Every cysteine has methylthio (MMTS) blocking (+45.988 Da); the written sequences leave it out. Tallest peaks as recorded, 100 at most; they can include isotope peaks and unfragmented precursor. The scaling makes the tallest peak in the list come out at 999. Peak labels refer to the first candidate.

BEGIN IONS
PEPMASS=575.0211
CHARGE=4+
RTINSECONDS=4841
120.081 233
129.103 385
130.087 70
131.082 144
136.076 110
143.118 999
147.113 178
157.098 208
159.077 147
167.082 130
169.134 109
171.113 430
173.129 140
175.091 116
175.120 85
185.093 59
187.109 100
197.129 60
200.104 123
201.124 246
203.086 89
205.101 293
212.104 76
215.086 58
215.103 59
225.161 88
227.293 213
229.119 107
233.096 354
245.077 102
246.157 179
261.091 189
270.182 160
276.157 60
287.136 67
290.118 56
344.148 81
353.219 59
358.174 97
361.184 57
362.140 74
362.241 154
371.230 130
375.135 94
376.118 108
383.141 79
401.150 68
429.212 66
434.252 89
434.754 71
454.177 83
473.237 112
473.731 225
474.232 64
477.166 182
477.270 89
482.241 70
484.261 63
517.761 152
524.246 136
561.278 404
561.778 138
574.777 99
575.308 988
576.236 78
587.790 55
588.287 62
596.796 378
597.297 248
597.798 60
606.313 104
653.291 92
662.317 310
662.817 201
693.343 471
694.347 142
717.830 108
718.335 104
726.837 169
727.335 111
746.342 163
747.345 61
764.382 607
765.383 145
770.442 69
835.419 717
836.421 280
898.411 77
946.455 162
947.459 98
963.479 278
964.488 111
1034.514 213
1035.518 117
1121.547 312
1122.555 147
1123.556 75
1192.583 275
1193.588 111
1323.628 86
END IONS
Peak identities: 143.118 -> a2, 835.419 -> y8, 764.382 -> y7, 693.343 -> y6, 171.113 -> b2, 561.278 -> y11^2, 129.103 -> y1-H2O, 596.796 -> y12^2, 233.096 -> internal-TM, 1121.547 -> y11, 662.317 -> y13^2, 205.101 -> internal-TM-CO, 836.421 -> y8 isotope, 963.479 -> y9, 1192.583 -> y12, 597.297 -> y12^2 isotope, 201.124 -> internal-VT, 473.731 -> y9-NH3^2, 1034.514 -> y10, 662.817 -> y13^2 isotope, 261.091 -> internal-ME, 477.166 -> internal-TMED, 147.113 -> y1, 726.837 -> y14^2, 746.342 -> b7, 946.455 -> y9-NH3, 270.182 -> b3, 362.241 -> y3, 517.761 -> y10^2, 1122.555 -> y11 isotope, 159.077 -> internal-AS, 765.383 -> y7 isotope, 131.082 -> internal-AS-CO, 694.347 -> y6 isotope, 173.129 -> internal-VT-CO, 561.778 -> y11^2 isotope, 371.230 -> b4, 200.104 -> internal-AQ, 1035.518 -> y10 isotope, 175.091 -> internal-MA-CO, 473.237 -> y9-H2O^2, 727.335 -> y14^2 isotope, 964.488 -> y9 isotope, 1193.588 -> y12 isotope, 717.830 -> y14-H2O^2, 376.118 -> internal-MED, 229.119 -> internal-VE, 718.335 -> y14-H2O^2 isotope, 606.313 -> y5, 245.077 -> internal-ED, 187.109 -> internal-DV-CO, 947.459 -> y9-NH3 isotope, 358.174 -> internal-ASAQ, 203.086 -> internal-MA, 477.270 -> y4, 1323.628 -> y13, 344.148 -> internal-EDV, 898.411 -> y17^2, 1123.556 -> y11 2nd isotope, 362.140 -> internal-TME, 130.087 -> y1-NH3, 482.241 -> y9^2, 287.136 -> internal-SAQ, 474.232 -> y9-NH3^2 isotope, 484.261 -> b5-H2O, 588.287 -> y12-NH3^2, 747.345 -> b7 isotope, 597.798 -> y12^2 2nd isotope, 215.103 -> internal-DV, 353.219 -> b4-H2O, 215.086 -> internal-TM-H2O, 290.118 -> internal-MAS, 587.790 -> y12-H2O^2
Shortlist:
1. GLVTMEDVEMASAQAASEDSKK: 0.99
Modifications: none
Formula: C93H157N25O38S2
Monoisotopic mass: 2296.0563 Da
Residues the ladder does not order: G1-L2, E6-D7, S20-K21

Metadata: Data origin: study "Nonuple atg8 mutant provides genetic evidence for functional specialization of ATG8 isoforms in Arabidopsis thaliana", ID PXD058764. Organism(s): Arabidopsis thaliana. Sample conditions: strain: Col-0; material: seedlings, 7-day-old; extract: streptavidin pull-down of biotinylated proteins, on-bead trypsin digest. The proteins were cleaved with trypsin. Fragmentation: HCD; instrument: Orbitrap Exploris 480.